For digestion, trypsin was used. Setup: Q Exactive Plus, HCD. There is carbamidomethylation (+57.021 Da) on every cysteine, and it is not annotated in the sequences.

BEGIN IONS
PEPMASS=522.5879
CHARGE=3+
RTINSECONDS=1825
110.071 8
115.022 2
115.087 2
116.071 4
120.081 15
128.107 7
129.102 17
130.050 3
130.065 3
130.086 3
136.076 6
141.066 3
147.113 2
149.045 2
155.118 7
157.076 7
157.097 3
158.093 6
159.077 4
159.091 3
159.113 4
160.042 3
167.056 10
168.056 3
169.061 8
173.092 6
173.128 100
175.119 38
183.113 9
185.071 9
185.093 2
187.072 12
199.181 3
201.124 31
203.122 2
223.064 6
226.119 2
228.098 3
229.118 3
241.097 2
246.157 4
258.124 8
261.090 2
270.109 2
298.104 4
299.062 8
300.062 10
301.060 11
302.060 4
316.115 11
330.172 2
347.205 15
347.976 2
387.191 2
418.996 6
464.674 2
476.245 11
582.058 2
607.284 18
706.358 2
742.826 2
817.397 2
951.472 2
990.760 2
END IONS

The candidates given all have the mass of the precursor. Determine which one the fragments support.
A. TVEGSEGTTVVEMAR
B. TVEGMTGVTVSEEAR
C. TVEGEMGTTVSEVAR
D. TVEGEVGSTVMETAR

D; TVEGEVGSTVMETAR.

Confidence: 0.99
Peak annotations: 173.128 (a2), 175.119 (y1), 201.124 (b2), 607.284 (y5), 129.102 (VG-CO internal), 347.205 (y3), 187.072 (EG internal), 316.115 (EGE internal), 476.245 (y4), 183.113 (b2-H2O), 169.061 (EG-H2O internal), 158.093 (y1-NH3), 173.092 (TA internal), 246.157 (y2), 159.077 (EG-CO internal), 298.104 (EGE-H2O internal), 157.097 (VG internal), 229.118 (VE internal), 330.172 (b3), 261.090 (ME internal), 387.191 (b4), 706.358 (y6), 951.472 (y9)